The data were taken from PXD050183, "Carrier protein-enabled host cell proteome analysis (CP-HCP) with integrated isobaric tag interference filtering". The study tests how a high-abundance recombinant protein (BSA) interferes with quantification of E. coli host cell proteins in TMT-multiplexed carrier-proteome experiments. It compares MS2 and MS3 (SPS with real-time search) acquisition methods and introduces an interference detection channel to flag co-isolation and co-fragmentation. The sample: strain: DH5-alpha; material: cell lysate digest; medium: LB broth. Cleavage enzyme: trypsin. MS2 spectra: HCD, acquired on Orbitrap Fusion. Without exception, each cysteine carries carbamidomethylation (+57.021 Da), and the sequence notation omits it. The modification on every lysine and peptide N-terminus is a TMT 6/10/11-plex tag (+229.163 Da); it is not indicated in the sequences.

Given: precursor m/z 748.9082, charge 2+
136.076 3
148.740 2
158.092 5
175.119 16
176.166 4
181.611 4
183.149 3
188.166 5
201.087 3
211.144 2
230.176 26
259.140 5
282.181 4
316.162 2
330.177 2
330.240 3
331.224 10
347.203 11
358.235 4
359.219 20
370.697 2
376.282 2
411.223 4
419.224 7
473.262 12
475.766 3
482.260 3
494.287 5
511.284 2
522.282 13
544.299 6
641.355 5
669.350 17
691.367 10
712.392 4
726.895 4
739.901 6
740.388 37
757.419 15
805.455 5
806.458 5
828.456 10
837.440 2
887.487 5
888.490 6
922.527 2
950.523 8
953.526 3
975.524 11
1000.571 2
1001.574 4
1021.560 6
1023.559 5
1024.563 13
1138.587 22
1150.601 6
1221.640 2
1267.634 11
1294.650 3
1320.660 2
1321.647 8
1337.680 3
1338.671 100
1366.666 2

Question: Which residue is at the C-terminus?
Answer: R, that is, arginine.

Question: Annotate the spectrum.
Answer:
y1 175.119
y3 347.203
y7 757.419
y8 828.456
y9 975.524
y10 1138.587
b1 359.219
b2 522.282
b3 669.350
b4 740.388
b5 837.440
b6 950.523
b7 1021.560
b8 1150.601
b9 1221.640
y1-NH3 158.092
y2-NH3 259.140
y3-NH3 330.177
y7-NH3²⁺ 370.697
a1 331.224
a2 494.287
a3 641.355
a4 712.392
a6 922.527
prec-H2O²⁺ 739.901
int. PL-CO 183.149
int. AE 201.087
int. PL 211.144
int. APL 282.181
int. PLAE 411.223
int. PLAEA 482.260
imm(Y) 136.076

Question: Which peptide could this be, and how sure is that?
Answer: EYFAPLAEATR
Reliability: 0.99

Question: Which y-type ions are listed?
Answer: y1, y3, y7, y8, y9 and y10.

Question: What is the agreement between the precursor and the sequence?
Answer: Calculation gives m/z 748.9010, hence an error of +9.7 ppm.